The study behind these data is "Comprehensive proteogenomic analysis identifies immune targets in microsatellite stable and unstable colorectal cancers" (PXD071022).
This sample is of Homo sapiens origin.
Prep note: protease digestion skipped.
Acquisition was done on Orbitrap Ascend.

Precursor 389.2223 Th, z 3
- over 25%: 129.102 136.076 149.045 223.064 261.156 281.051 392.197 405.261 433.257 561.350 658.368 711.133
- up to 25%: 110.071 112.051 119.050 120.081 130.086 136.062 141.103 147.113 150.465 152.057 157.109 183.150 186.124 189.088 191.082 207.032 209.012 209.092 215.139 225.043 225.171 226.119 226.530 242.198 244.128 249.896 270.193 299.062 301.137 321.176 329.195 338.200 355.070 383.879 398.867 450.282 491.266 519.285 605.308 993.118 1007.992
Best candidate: RIYKNVMNK - firm
Calculated mass: 1164.6437 Da
Mass error: +1.1 ppm
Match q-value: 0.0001
Source protein: Fatty acid CoA ligase Acsl3 (ACSL3, O95573)
Protein's organism: Homo sapiens
Measured neutral mass: 1164.645 Da
Order not fixed by the main ion series: R1-I2
Matched peaks: y1-H2O+ at 129.102, y1-NH3+ at 130.086, Imm-Y at 136.076, y1+ at 147.113, a2+ at 242.198, y2-NH3+ at 244.128, y2+ at 261.156, b2+ at 270.193, b5-H2O++ at 329.195, b5++ at 338.200, y3+ at 392.197, a3+ at 405.261, b3+ at 433.257, y4+ at 491.266, b4+ at 561.350, y5+ at 605.308, b5-NH3+ at 658.368